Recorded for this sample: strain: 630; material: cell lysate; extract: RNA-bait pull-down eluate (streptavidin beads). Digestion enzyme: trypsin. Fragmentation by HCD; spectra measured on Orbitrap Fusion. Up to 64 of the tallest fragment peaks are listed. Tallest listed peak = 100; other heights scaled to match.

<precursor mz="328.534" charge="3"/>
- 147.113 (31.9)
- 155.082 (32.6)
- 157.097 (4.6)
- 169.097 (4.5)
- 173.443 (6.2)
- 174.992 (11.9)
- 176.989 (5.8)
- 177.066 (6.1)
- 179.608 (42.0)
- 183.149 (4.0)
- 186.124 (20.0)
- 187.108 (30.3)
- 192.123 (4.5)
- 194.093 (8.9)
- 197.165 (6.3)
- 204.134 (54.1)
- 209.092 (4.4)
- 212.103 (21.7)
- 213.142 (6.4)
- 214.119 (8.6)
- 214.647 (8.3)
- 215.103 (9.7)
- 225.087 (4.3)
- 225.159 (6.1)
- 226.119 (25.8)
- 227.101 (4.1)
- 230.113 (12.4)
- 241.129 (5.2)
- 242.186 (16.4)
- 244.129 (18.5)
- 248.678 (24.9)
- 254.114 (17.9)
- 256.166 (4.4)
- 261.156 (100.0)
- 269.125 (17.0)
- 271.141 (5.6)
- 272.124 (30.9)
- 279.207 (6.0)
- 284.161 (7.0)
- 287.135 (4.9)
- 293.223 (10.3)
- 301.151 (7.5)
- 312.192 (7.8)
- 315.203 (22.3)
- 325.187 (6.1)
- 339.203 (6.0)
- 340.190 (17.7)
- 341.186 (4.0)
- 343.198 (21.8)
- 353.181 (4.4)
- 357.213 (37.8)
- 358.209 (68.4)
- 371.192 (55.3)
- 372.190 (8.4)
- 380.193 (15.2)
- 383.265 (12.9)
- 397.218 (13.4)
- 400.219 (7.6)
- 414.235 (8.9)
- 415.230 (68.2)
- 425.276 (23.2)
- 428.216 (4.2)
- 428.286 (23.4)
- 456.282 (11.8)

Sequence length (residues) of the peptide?
A total of 10 residues.

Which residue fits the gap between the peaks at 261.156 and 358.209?
Taking the difference yields 97.053, in agreement with proline (P), residue mass 97.053.

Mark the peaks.
147.11 → y1
155.08 → GP internal
179.61 → y4²⁺
186.12 → y2-H2O
187.11 → y2-NH3
204.13 → y2
212.10 → GPG internal
215.10 → DV internal
225.16 → b2-NH3
242.19 → b2
244.13 → y3-NH3
261.16 → y3
269.13 → GPGG internal
325.19 → IGPG internal
339.20 → b3-H2O
340.19 → b3-NH3
341.19 → y4-NH3
343.20 → KDV internal
357.21 → b3
358.21 → y4
415.23 → y5
428.29 → a4
456.28 → b4

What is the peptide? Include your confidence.
IKDVIGPGGK, near certain

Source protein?
Polyribonucleotide nucleotidyltransferase (pnp, Q18BI4), residues 567 to 576.

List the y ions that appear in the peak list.
y1, y2, y3, y4 and y5.

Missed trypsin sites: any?
1 found, after K2.

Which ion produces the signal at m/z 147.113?
Identity of m/z 147.113: y1 - the last residue (K), charge 1+.